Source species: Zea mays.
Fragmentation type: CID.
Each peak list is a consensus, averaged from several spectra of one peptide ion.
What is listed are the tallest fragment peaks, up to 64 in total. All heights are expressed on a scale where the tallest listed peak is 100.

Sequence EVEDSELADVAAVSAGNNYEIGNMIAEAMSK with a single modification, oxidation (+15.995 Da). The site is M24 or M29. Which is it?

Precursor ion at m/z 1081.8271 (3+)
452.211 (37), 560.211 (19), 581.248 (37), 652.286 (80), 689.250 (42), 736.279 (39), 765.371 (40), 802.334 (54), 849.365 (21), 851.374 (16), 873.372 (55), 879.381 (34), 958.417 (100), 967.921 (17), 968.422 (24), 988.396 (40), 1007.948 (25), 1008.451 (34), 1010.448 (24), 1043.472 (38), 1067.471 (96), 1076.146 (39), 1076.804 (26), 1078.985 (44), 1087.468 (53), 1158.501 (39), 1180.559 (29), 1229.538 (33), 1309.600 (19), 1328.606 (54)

A fit to y4 at 452.211, y6 at 652.286 and y7 at 765.371 is obtained with M29 and not with M24. The modification is on M29: EVEDSELADVAAVSAGNNYEIGNMIAEAM[+15.9949]SK.

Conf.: almost certain, 99%
Matched peaks: y4 452.21 | y5 581.25 | y6 652.29 | y7 765.37 | y9 1010.45 | y10 1067.47 | y11 1180.56 | y12 1309.60 | y16 2+ 879.38 | y18 2+ 958.42 | y19 2+ 1007.95 | y20 2+ 1043.47 | y21 2+ 1078.99 | b5 560.21 | b6 689.25 | b7 802.33 | b8 873.37 | b9 988.40 | b10 1087.47 | b11 1158.50 | b12 1229.54 | b13 1328.61 | p-NH3 3+ 1076.15 | y19 2+ isotope 1008.45